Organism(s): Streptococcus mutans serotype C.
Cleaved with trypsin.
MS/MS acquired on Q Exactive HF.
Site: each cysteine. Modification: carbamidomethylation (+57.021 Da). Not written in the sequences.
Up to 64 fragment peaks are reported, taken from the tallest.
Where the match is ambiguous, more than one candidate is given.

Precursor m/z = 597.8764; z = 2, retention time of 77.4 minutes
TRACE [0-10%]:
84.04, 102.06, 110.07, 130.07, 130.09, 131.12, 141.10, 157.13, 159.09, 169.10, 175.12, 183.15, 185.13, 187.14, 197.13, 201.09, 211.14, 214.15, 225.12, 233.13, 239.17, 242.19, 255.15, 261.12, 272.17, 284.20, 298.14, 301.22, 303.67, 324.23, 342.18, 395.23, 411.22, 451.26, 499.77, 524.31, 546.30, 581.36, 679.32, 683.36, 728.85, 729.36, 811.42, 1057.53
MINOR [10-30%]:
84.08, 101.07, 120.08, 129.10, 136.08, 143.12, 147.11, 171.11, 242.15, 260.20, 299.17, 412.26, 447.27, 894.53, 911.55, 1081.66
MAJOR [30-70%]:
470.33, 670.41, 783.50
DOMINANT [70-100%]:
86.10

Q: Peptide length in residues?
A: Its length is 11 residues.

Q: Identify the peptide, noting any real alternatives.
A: IGLQIAEPIIK 0.99

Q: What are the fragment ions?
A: 86.10 (L/I immonium) | 470.33 (y4+) | 670.41 (y6+) | 783.50 (y7+) | 129.10 (y1-H2O+) | 171.11 (b2+) | 242.15 (int LQ) | 299.17 (int GLQ) | 84.08 (K-NH3 immonium) | 894.53 (y8-NH3+) | 101.07 (Q immonium) | 260.20 (y2+) | 911.55 (y8+) | 447.27 (y8-H2O++) | 1081.66 (y10+) | 147.11 (y1+) | 412.26 (b4+) | 143.12 (a2+) | 211.14 (int PI) | 84.04 (E-H2O immonium) | 183.15 (int PI-CO) | 284.20 (b3+) | 324.23 (int PII) | 411.22 (int IAEP) | 130.09 (y1-NH3+) | 581.36 (y5-H2O+) | 214.15 (int LQ-CO) | 201.09 (int AE) | 298.14 (int AEP) | 102.06 (E immonium) | 157.13 (int IA-CO) | 242.19 (y2-H2O+) | 185.13 (int IA) | 395.23 (b4-NH3+)

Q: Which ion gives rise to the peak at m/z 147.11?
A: The ion y1+ gives the peak at m/z 147.11; it corresponds to the last residue (K), charge 1+.

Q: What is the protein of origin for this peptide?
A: ABC transporter ATP-binding protein (IGS65_006535, A0AAX1K1R1), residues 110 to 120.